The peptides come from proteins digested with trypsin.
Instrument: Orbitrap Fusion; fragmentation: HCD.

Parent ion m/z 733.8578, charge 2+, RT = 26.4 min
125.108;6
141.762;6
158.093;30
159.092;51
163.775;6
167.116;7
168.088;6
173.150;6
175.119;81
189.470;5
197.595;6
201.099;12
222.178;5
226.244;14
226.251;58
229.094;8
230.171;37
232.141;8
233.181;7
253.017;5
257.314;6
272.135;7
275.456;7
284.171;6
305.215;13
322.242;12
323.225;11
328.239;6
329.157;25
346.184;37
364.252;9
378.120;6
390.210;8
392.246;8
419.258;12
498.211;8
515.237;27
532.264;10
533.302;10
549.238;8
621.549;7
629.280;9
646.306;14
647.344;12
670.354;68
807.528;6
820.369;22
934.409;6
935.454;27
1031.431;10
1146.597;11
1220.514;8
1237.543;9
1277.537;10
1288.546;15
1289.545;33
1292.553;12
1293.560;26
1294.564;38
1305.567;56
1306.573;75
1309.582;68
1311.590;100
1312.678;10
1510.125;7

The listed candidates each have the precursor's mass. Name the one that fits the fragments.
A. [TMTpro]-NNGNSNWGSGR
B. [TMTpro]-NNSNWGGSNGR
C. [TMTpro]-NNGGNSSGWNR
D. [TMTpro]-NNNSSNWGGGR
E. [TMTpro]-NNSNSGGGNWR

[TMTpro]-NNNSSNWGGGR, labeled D. Matched b and y ions stand at 5 for A, 6 for B, 8 for C, 11 for D and 7 for E.

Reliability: 0.99
Annotated peaks:
  158.093 y_1-NH3
  159.092 immonium W
  175.119 y_1
  232.141 y_2
  272.135 y_3-NH3
  305.215 intact tag
  329.157 y_4-NH3
  346.184 y_4
  419.258 b_1
  515.237 y_5-NH3
  532.264 y_5
  533.302 b_2
  629.280 y_6-NH3
  646.306 y_6
  647.344 b_3
  820.369 y_8
  934.409 y_9
  935.454 b_6
  1031.431 y_10-NH3